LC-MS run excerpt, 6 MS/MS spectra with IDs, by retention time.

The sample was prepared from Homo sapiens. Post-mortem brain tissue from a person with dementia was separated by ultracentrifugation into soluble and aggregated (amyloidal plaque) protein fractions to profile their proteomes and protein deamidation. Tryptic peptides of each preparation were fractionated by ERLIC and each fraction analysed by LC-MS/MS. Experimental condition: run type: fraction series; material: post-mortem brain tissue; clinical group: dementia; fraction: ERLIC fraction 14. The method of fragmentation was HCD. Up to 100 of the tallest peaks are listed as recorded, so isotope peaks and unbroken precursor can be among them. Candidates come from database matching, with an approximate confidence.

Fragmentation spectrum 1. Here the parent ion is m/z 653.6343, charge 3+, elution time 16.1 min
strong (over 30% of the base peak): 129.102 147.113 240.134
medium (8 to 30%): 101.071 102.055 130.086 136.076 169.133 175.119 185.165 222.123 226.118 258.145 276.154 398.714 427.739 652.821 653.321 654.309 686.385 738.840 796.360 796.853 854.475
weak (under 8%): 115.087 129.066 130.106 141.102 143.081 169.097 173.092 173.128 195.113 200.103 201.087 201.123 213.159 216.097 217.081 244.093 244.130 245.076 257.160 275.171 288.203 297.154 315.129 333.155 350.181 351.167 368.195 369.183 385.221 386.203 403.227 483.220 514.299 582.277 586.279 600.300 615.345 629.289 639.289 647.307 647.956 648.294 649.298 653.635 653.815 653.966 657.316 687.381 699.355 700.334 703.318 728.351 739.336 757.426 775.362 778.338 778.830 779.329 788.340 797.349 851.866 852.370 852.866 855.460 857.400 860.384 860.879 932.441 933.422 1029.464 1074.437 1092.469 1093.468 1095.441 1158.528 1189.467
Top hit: [Gln->pyro-Glu]-QKQDAQDRLDEMDQQK
How sure: near certain
Matched peaks:
imm Q: 101.071
imm E: 102.055
y1-H2O: 129.102
y1-NH3: 130.086
y1-H2O isotope: 130.106
y1: 147.113
b2-H2O: 222.123
b2: 240.134
y2-H2O: 257.160
y2-NH3: 258.145
y2: 275.171
internal QDA: 315.129
b6-NH3 2+: 333.155
b3-H2O: 350.181
b3-NH3: 351.167
b3: 368.195
y3-H2O: 385.221
y3-NH3: 386.203
y3: 403.227
b4: 483.220
b10-H2O 2+: 582.277
y10 2+: 639.289
precursor-NH3 3+: 647.956
precursor-NH3 3+ isotope: 648.294
precursor 3+: 653.635
precursor 3+ isotope: 653.966
y11 2+: 703.318
y12 2+: 738.840
y12 2+ isotope: 739.336
y6: 778.338
b13 2+: 778.830
b7-H2O: 779.329
y13 2+: 796.360
y14-NH3 2+: 851.866
y14-NH3 2+ isotope: 852.370
y14-NH3 2+ 2nd isotope: 852.866
y14 2+: 860.384
y14 2+ isotope: 860.879

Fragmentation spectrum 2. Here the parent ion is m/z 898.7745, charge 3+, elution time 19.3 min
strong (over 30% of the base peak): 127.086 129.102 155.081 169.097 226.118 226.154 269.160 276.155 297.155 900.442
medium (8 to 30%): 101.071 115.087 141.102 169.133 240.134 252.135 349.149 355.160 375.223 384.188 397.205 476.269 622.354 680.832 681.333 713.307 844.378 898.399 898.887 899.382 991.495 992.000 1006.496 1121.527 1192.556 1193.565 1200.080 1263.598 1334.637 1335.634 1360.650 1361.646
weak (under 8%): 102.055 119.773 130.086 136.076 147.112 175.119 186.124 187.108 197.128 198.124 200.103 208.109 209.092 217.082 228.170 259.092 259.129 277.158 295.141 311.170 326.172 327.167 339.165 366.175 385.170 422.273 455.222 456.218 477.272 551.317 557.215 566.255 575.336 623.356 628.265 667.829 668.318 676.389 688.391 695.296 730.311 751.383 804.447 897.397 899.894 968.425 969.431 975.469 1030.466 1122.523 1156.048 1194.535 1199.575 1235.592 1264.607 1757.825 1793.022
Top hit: GPAASAEEPKPVEAPAAN[Deamidated]SDQTVTVKE
How sure: near certain
Matched peaks:
imm Q: 101.071
imm E: 102.055
a2: 127.086
internal PA-CO: 141.102
b2: 155.081
internal PA: 169.097
internal PV-CO: 169.133
internal PV: 197.128
a3: 198.124
b3-H2O: 208.109
b3: 226.118
internal PK: 226.154
internal VK: 228.170
internal PAA: 240.134
internal EE: 259.092
y2-NH3: 259.129
a4: 269.160
y2: 276.155
y2 isotope: 277.158
b4: 297.155
internal APAA: 311.170
internal PVE: 326.172
internal PAAS: 327.167
internal PAAN[Deamidated]: 355.160
b5-H2O: 366.175
y3: 375.223
b5: 384.188
internal PVEA: 397.205
internal PKPV: 422.273
b6: 455.222
y4: 476.269
y4 isotope: 477.272
internal PKPVE: 551.317
internal PAAN[Deamidated]SD: 557.215
b7-H2O: 566.255
y5: 575.336
internal PKPVEA: 622.354
internal PKPVEA isotope: 623.356
b14 2+: 667.829
y6: 676.389
y13 2+: 680.832
y13 2+ isotope: 681.333
b8-H2O: 695.296
b8: 713.307
y7: 804.447
y19 2+: 991.495
y19 2+ isotope: 992.000
y9: 1006.496
y10: 1121.527
y10 isotope: 1122.523
y22 2+: 1156.048
y11: 1192.556
y11 isotope: 1193.565
y23 2+: 1199.575
y23 2+ isotope: 1200.080
b13: 1263.598
b13 isotope: 1264.607
b14: 1334.637
b14 isotope: 1335.634
y13: 1360.650
y13 isotope: 1361.646
b19-H2O: 1757.825

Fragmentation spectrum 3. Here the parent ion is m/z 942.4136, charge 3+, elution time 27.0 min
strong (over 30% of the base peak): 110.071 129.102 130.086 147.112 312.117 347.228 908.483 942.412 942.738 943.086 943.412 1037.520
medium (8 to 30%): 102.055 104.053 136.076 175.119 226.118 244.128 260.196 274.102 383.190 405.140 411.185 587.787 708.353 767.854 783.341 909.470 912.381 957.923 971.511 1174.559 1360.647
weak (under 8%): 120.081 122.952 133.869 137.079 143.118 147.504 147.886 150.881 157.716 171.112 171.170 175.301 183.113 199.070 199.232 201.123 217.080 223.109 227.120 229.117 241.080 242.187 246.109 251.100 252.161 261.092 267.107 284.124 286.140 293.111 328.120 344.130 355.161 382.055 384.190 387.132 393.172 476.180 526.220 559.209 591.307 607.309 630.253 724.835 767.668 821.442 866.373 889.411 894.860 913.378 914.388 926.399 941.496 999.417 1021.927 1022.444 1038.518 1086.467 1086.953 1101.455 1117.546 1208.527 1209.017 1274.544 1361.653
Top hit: [Gln->pyro-Glu]-QEAVDKEESYESSGEHESLTMESLK
How sure: near certain
Matched peaks:
imm E: 102.055
imm M: 104.053
imm H: 110.071
y1-H2O: 129.102
y1-NH3: 130.086
imm Y: 136.076
imm Y isotope: 137.079
internal AV-CO: 143.118
y1: 147.112
internal AV: 171.112
internal SL-H2O: 183.113
internal ES-H2O: 199.070
internal SL: 201.123
internal ES: 217.080
internal SY-CO: 223.109
b2: 241.080
y2-H2O: 242.187
internal DK: 244.128
internal SY: 251.100
y2: 260.196
internal ME: 261.092
internal EH: 267.107
internal SGE: 274.102
a3: 284.124
internal AVD: 286.140
internal YE: 293.111
b3: 312.117
y3: 347.228
a4: 383.190
a4 isotope: 384.190
b4-H2O: 393.172
b4: 411.185
b5: 526.220
y10 2+: 587.787
y5: 607.309
y6: 708.353
y14 2+: 767.854
b7: 783.341
y7: 821.442
b16 2+: 894.860
y8: 908.483
b8: 912.381
b8 isotope: 913.378
b8 2nd isotope: 914.388
precursor 3+: 942.412
b9: 999.417
y18 2+: 1021.927
y9: 1037.520
y9 isotope: 1038.518
y19 2+: 1086.467
b20-NH3 2+: 1101.455
y10: 1174.559
b23-H2O 2+: 1274.544
y12: 1360.647
y12 isotope: 1361.653

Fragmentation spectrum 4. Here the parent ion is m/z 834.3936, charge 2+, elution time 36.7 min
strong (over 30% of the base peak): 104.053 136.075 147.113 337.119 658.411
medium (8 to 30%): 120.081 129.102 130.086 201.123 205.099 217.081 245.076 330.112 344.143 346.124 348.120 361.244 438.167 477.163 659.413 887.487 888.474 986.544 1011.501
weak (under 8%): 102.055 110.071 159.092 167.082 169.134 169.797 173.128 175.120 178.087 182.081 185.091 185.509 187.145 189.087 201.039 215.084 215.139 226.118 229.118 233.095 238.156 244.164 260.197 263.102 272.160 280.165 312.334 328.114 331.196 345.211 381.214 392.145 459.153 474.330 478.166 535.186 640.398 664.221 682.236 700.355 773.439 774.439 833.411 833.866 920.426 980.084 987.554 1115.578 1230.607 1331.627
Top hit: [Acetyl]-YMTDEVNDPSLTIK
How sure: near certain
Matched peaks:
imm E: 102.055
imm M: 104.053
y1-H2O: 129.102
y1-NH3: 130.086
imm Y: 136.075
y1: 147.113
internal PS-H2O: 167.082
internal SL-CO: 173.128
a1: 178.087
internal PS: 185.091
internal LT-CO: 187.145
internal TD-CO: 189.087
internal SL: 201.123
internal MT-CO: 205.099
internal MT-H2O: 215.084
internal LT: 215.139
internal TD: 217.081
internal EV: 229.118
internal MT: 233.095
internal DE: 245.076
y2: 260.197
internal TDE-H2O: 328.114
internal MTD-H2O: 330.112
b2: 337.119
internal DEV: 344.143
internal TDE: 346.124
internal MTD: 348.120
y3: 361.244
b3: 438.167
y4: 474.330
internal MTDE: 477.163
internal MTDE isotope: 478.166
b4-H2O: 535.186
y6-H2O: 640.398
y6: 658.411
y6 isotope: 659.413
b5-H2O: 664.221
b5: 682.236
y7: 773.439
y8: 887.487
y9: 986.544
y9 isotope: 987.554
y10: 1115.578
y11: 1230.607

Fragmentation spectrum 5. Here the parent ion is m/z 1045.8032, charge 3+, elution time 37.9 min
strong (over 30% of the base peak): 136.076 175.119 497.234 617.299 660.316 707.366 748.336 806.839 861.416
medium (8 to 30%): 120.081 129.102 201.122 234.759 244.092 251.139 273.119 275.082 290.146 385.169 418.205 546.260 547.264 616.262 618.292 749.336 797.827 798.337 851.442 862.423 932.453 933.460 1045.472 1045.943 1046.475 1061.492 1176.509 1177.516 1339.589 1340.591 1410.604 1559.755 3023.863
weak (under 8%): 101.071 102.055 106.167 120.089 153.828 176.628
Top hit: [Gln->pyro-Glu]-QKQEPLGSDSEGVNC[Carbamidomethyl]LAYDEAIMAQQDR
How sure: near certain
Matched peaks:
imm Q: 101.071
imm E: 102.055
imm Y: 136.076
y1: 175.119
internal QD: 244.092
y2-NH3: 273.119
y2: 290.146
y3: 418.205
b4: 497.234
y4: 546.260
y4 isotope: 547.264
y5: 617.299
b6: 707.366
y6: 748.336
y6 isotope: 749.336
b15-H2O 2+: 797.827
b15 2+: 806.839
b8: 851.442
y7: 861.416
y7 isotope: 862.423
y8: 932.453
y8 isotope: 933.460
y9: 1061.492
y10: 1176.509
y10 isotope: 1177.516
y11: 1339.589
y11 isotope: 1340.591
y12: 1410.604

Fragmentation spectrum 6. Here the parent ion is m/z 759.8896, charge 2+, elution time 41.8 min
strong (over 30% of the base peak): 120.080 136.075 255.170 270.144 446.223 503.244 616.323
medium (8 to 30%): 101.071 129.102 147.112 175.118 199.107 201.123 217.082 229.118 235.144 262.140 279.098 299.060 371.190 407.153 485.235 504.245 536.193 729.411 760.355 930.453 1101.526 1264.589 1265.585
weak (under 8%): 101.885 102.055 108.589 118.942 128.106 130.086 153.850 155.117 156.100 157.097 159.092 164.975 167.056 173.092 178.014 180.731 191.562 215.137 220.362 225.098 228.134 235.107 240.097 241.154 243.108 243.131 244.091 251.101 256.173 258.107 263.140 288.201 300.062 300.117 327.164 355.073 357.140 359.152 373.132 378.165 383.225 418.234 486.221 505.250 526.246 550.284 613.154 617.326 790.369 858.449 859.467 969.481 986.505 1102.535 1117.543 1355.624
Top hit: [Acetyl]-LVYDQELLGPSDK
How sure: near certain
Matched peaks:
imm Q: 101.071
imm E: 102.055
a1: 128.106
y1-H2O: 129.102
y1-NH3: 130.086
imm Y: 136.075
y1: 147.112
b1: 156.100
internal EL-CO: 215.137
internal VY-CO: 235.144
internal QE-H2O: 240.097
internal EL: 243.131
internal DQ: 244.091
internal YD-CO: 251.101
b2: 255.170
b2 isotope: 256.173
internal QE: 258.107
y2: 262.140
internal VY: 263.140
internal YD: 279.098
internal PSD: 300.117
internal GPSD: 357.140
internal QEL: 371.190
internal DQE: 373.132
internal VYD: 378.165
internal YDQ: 407.153
b3: 418.234
y4: 446.223
y5-H2O: 485.235
y5-NH3: 486.221
y5: 503.244
y5 isotope: 504.245
y5 2nd isotope: 505.250
internal YDQE: 536.193
y6: 616.323
y6 isotope: 617.326
y7: 729.411
b6: 790.369
y8: 858.449
y9-NH3: 969.481
y9: 986.505
y10: 1101.526
y10 isotope: 1102.535
y11: 1264.589
y11 isotope: 1265.585
b12-NH3: 1355.624